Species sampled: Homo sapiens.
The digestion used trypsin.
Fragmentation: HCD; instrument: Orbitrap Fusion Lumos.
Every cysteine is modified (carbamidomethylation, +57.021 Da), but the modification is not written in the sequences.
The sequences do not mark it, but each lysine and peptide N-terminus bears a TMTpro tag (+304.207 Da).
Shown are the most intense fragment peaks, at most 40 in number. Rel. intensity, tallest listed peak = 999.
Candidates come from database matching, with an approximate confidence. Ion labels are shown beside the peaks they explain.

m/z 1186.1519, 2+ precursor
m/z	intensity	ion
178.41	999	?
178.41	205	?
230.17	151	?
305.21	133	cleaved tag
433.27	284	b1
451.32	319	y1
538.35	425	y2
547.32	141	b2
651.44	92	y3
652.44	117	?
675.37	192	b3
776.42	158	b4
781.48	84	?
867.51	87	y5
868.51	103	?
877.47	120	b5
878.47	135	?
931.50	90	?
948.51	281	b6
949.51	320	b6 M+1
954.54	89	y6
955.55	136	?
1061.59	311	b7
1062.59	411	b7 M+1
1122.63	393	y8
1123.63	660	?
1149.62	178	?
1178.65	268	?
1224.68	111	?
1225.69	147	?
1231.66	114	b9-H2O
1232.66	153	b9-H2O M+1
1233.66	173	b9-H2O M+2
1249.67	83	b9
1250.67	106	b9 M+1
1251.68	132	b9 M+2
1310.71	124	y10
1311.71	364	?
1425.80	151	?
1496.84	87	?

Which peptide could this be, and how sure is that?
QNQTTAISTPASSEISK, 0.99

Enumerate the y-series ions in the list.
y1, y2, y3, y5, y6, y8 and y10.